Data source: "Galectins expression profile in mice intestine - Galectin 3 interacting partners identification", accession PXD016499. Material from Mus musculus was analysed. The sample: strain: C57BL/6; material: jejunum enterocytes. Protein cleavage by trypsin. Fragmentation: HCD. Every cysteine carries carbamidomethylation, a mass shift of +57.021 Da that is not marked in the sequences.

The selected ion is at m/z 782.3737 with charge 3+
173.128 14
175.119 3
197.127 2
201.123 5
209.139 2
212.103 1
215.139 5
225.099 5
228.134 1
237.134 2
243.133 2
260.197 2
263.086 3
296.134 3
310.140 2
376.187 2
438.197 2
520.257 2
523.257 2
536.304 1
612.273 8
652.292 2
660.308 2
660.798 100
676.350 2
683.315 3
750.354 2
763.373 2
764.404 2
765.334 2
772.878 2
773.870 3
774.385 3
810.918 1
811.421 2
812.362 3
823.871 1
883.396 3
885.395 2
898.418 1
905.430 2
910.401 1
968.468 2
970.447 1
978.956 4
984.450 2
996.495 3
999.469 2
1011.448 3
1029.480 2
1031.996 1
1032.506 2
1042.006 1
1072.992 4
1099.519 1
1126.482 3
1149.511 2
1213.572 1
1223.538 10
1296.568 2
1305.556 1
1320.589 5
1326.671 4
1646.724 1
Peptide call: SLSTPNVHNVSSSRPDLSGFDE (0.90)
PTMs: none
Elemental formula: C98H153N29O38
Share of listed intensity explained: 17%
Cleavages seen: 8 of 21
Protein: Kinesin-like protein KIF13A (Kif13a, Q9EQW7)
Protein's organism: Mus musculus
Precursor neutral mass: 2344.099 Da
Peptide ends: one end was not made by the enzyme
Order not fixed by the main ion series: S1-L2, P5-V7, H8-V10, S11-G19
Peak identities:
173.128 14 a2
175.119 3 unassigned
197.127 2 unassigned
201.123 5 b2
209.139 2 unassigned
212.103 1 unassigned
215.139 5 unassigned
225.099 5 unassigned
228.134 1 unassigned
237.134 2 unassigned
243.133 2 unassigned
260.197 2 unassigned
263.086 3 y2
296.134 3 unassigned
310.140 2 unassigned
376.187 2 unassigned
438.197 2 unassigned
520.257 2 unassigned
523.257 2 unassigned
536.304 1 unassigned
612.273 8 unassigned
652.292 2 unassigned
660.308 2 unassigned
660.798 100 unassigned
676.350 2 unassigned
683.315 3 unassigned
750.354 2 unassigned
763.373 2 unassigned
764.404 2 unassigned
765.334 2 unassigned
772.878 2 unassigned
773.870 3 b15-17^2+
774.385 3 unassigned
810.918 1 unassigned
811.421 2 unassigned
812.362 3 unassigned
823.871 1 y15^2+
883.396 3 unassigned
885.395 2 unassigned
898.418 1 unassigned
905.430 2 unassigned
910.401 1 unassigned
968.468 2 b19^2+
970.447 1 y18-17^2+
978.956 4 y18^2+
984.450 2 unassigned
996.495 3 unassigned
999.469 2 unassigned
1011.448 3 unassigned
1029.480 2 y19^2+
1031.996 1 unassigned
1032.506 2 b10-17
1042.006 1 b20^2+
1072.992 4 y20^2+
1099.519 1 b21^2+
1126.482 3 unassigned
1149.511 2 unassigned
1213.572 1 unassigned
1223.538 10 unassigned
1296.568 2 y12
1305.556 1 unassigned
1320.589 5 unassigned
1326.671 4 unassigned
1646.724 1 y15